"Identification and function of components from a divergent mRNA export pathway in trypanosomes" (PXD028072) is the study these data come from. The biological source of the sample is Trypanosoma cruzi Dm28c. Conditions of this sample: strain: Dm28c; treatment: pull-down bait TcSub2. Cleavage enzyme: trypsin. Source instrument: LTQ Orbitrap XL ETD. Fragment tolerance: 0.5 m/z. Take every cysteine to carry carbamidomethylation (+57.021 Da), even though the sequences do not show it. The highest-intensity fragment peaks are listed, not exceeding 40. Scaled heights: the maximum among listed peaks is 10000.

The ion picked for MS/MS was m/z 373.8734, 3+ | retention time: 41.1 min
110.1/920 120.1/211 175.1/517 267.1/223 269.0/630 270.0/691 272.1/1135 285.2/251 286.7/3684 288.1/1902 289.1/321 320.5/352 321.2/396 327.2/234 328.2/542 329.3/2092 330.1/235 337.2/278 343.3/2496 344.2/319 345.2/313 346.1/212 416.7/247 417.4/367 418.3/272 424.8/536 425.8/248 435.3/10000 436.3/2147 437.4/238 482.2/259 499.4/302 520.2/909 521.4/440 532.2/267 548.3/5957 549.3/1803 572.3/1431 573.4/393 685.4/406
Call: RDYLHFIR (99%)
PTMs: none; Chemical formula: C52H78N16O12; Calculated monoisotopic mass: 1118.5985 Da; Mass error: -0.1 ppm; Share of listed intensity explained: 78%; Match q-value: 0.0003; Protein: 40S ribosomal protein S11 (TCDM_13980, V5BHG4); Taxon: Trypanosoma cruzi; Neutral mass: 1118.598 Da
Peak labels: 435.3 y3, 548.3 b4, 286.7 y4^2, 343.3 b5^2 or y5^2, 436.3 y3 isotope, 288.1 y2, 549.3 b4 isotope, 572.3 y4, 272.1 b2, 110.1 immonium H, 520.2 a4, 424.8 y6^2, 175.1 y1, 573.4 y4 isotope, 482.2 y7^2, 416.7 b6^2, 120.1 immonium F